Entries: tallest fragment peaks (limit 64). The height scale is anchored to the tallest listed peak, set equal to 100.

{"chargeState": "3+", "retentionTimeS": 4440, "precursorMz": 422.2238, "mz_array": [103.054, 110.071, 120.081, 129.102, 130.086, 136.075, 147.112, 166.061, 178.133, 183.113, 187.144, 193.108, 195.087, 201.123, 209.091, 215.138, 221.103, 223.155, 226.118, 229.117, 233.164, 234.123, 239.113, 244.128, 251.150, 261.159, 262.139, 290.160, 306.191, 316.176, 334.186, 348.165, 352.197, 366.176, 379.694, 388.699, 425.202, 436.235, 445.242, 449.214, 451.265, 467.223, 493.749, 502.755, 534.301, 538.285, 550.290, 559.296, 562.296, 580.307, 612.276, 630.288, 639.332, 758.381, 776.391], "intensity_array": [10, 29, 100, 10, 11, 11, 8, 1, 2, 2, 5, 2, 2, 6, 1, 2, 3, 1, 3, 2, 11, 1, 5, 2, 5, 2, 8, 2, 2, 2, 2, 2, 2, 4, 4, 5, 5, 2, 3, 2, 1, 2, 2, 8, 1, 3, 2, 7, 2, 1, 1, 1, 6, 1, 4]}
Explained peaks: 120.081 immonium F, 110.071 immonium H, 136.075 immonium Y, 130.086 y1-NH3, 233.164 a2, 129.102 y1-H2O, 502.755 y8²⁺, 147.112 y1, 262.139 y2, 559.296 y9²⁺, 201.123 LD-CO internal, 639.332 y5, 187.144 TL-CO internal, 239.113 HT internal, 388.699 y6²⁺, 251.150 LH internal, 425.202 y3, 776.391 y6, 379.694 y6-H2O²⁺, 366.176 DLH internal, 445.242 y7²⁺, 221.103 HT-H2O internal, 538.285 y4, 550.290 y9-H2O²⁺, 436.235 y7-H2O²⁺, 467.223 DLHT internal, 229.117 LD internal, 352.197 LHT internal, 493.749 y8-H2O²⁺, 334.186 LHT-H2O internal, 215.138 TL internal, 261.159 b2, 244.128 y2-H2O, 758.381 y6-H2O, 223.155 LH-CO internal
Proposed peptides: {"FLDLHTLYDK": "very strong, 99%"}
Modified residues: none | Error: -0.3 ppm | Explained intensity: 87% | Bonds covered: 9 of 9 | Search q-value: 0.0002 | Taxon: Brugia malayi | Neutral mass: 1263.650 Da | Residues the ladder does not order: none

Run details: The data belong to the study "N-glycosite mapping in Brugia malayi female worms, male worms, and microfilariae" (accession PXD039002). The biological material was derived from Brugia malayi. The sample: material: microfilariae; time: microfilariae; treatment: PNGase F deglycosylation in 18O water; extract: total tryptic peptides (no enrichment). Proteolysis: trypsin. The mass spectrometer used was Q Exactive, with HCD as the fragmentation method.